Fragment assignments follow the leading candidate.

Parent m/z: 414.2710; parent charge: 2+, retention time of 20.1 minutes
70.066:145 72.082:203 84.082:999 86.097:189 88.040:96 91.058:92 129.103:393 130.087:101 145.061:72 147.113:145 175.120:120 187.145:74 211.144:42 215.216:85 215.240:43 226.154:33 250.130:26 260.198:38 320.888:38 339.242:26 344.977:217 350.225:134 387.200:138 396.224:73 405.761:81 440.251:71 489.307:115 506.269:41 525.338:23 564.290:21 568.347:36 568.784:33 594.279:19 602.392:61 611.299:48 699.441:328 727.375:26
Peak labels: y1 +K 147.113, y2 +L 260.198, y4 +TQ 489.307, y5 +I 602.392, y6 +P 699.441, y6^2+ 350.225, b2 +KP 226.154, b3 +I 339.242, b5 +TQ 568.347, y1-H2O 129.103, y1-NH3 130.087, prec-NH3^2+ 405.761, int. PITQ 440.251, immonium P 70.066, immonium K-NH3 84.082, immonium L/I 86.097
Best hit: KPITQLK
Certainty: 99%
Alternative assignments: none
Monoisotopic mass: 826.5276 Da
Share of listed intensity explained: 65%
Cleavages seen: 5 of 6
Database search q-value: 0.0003
Neutral mass: 826.527 Da
Stretches of unproven order: T4-Q5

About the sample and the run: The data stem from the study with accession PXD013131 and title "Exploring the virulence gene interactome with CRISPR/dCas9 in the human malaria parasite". The biological source of the sample is Plasmodium falciparum 3D7. Digestion was done with trypsin. These are HCD spectra acquired on Q Exactive HF-X.